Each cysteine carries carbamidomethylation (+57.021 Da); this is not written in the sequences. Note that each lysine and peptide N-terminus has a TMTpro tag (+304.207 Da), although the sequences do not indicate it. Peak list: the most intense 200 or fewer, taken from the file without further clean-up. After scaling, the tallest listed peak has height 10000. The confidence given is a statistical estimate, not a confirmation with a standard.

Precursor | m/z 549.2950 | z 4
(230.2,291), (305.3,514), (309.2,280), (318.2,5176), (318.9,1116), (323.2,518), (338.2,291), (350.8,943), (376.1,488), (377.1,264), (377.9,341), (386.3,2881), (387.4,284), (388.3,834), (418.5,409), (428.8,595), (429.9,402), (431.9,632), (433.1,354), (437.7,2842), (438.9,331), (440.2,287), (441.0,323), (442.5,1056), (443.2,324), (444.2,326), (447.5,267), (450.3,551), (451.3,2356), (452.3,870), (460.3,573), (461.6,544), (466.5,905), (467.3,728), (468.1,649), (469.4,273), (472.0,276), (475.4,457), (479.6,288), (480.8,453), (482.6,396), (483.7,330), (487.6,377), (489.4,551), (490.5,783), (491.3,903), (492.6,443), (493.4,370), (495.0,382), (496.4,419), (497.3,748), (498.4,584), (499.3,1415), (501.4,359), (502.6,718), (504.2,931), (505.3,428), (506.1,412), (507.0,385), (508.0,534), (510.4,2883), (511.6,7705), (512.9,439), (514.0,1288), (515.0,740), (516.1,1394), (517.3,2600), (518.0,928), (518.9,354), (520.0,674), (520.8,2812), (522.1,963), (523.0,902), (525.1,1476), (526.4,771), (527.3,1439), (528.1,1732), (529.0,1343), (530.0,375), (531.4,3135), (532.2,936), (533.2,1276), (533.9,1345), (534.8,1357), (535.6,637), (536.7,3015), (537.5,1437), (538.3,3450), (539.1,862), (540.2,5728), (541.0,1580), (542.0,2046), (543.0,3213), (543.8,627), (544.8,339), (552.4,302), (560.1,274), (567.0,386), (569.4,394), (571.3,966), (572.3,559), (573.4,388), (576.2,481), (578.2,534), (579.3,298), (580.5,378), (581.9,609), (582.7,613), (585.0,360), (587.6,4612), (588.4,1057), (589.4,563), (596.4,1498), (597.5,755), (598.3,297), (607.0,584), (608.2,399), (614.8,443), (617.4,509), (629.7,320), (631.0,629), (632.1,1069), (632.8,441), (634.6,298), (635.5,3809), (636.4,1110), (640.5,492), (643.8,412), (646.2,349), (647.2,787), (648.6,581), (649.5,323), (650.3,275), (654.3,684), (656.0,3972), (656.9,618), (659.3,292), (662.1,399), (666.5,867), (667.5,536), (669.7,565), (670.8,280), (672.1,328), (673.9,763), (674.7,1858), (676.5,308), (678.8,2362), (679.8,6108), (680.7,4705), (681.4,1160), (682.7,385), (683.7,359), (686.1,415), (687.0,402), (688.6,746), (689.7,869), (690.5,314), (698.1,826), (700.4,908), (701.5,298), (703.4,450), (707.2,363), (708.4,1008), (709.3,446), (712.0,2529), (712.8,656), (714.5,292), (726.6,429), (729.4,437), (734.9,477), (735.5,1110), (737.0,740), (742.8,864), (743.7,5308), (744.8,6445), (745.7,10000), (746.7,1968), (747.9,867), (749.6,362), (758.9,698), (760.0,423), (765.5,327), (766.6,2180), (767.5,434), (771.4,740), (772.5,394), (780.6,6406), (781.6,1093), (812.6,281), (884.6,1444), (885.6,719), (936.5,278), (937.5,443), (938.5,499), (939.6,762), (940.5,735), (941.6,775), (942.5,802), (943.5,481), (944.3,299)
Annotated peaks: 451.3: y1, 538.3: y2, 635.5: y3, 318.2: y3²⁺, 587.6: y8²⁺, 656.0: y9²⁺, 571.3: b2, 700.4: b3, 350.8: b3²⁺, 884.6: b5, 511.6: b6²⁺, 596.4: b8²⁺, 632.1: b9²⁺, 712.0: b10²⁺, 780.6: b11²⁺, 452.3: y1 iso1, 539.1: y2 iso1, 636.4: y3 iso1, 701.5: b3 iso1, 885.6: b5 iso1
Hits:
* HEEAIHAVACHPSK (0.99)
Mods: only the fixed ones
Chemical formula: C83[13C]14H154N24[15N]4O27S
Monoisotopic mass: 2193.1610 Da
Precursor error: -4.6 ppm
Share of listed intensity explained: 23%
Bonds covered: 10 of 13
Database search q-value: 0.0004
Organism: Homo sapiens
Order not fixed by the main ion series: H1-E2, A4-I5, A7-V8

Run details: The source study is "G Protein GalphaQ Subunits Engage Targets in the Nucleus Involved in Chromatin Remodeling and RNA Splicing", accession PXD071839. The sample analysed here came from Homo sapiens. Protein digestion was performed with trypsin. Precursors were fragmented using CID; instrument: Orbitrap Fusion. Fragment m/z values are accurate only to about 0.5.